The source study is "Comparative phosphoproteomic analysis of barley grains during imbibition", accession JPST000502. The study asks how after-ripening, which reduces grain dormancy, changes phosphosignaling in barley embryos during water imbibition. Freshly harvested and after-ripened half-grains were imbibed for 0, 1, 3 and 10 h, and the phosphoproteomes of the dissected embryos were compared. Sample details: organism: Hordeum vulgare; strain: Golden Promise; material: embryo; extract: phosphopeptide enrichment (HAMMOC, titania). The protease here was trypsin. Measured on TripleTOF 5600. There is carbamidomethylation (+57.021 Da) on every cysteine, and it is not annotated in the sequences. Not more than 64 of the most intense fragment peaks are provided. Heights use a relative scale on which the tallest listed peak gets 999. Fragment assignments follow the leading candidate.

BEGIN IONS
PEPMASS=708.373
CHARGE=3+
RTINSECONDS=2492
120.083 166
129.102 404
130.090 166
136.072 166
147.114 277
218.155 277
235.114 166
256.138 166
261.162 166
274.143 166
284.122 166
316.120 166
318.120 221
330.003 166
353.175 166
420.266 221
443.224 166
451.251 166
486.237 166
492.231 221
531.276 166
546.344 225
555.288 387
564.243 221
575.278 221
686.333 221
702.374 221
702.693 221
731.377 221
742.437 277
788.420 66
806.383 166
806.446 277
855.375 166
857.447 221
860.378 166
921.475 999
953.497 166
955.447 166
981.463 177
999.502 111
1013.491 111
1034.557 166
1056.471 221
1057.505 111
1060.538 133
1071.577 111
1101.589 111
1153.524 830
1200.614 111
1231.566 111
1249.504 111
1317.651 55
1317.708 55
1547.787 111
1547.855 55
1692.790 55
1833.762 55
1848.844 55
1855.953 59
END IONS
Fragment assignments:
y1+ +K: 147.114
y7+: 806.446
y8+ +D: 921.475
y9+ +L: 1034.557
y14+: 1547.787
b7+: 788.420
b12+: 1317.651
b17++: 953.497
y1-H2O+: 129.102
b9-NH3++: 486.237
p-H2O+++: 702.374
p-NH3+++: 702.693
internal-PDA: 284.122
Candidate sequences:
- KYGVKPDAETLDM[Oxidation]LNTIAK [0.90]
Mods: oxidation on M13 | Molecular formula: C93H155N23O31S | Monoisotopic mass: 2122.0980 Da | Intensity explained: 28% | Cleavages seen: 7 of 18 | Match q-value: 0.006 | Order not shown by the fragments: K1-K5, P6-D7, A8-T10, M13-I17